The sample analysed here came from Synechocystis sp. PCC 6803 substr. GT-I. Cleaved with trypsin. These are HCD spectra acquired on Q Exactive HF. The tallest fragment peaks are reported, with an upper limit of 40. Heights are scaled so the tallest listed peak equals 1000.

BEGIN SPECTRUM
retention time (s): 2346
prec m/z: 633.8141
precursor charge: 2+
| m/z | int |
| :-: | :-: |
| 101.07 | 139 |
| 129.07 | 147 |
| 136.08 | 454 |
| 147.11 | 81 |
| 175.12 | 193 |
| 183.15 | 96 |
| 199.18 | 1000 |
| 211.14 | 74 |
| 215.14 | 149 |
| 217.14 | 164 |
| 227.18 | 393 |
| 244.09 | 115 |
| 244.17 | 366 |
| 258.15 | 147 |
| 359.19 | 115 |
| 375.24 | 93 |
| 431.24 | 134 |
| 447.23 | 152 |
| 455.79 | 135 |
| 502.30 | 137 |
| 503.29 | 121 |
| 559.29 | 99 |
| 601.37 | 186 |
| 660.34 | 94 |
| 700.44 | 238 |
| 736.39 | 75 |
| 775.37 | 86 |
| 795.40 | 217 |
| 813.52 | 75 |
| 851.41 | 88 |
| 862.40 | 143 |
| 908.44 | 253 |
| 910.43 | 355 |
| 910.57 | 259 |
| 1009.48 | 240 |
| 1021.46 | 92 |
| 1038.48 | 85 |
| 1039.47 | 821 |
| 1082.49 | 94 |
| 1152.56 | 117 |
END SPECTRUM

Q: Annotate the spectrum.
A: immonium Y at 136.08 | y1+ at 147.11 | y2+ at 244.17 | b3+ at 258.15 | b4+ at 359.19 | y6+ at 736.39 | y7+ at 851.41 | y8+ at 908.44 | y9+ at 1009.48

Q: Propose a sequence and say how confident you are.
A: {"SGLTGN[Deamidated]YTDIPK": "99%"}

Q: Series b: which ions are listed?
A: b3 and b4.

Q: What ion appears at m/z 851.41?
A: Ion y7+ is the peak at m/z 851.41: the last 7 residues (NYTDIPK), charge 1+.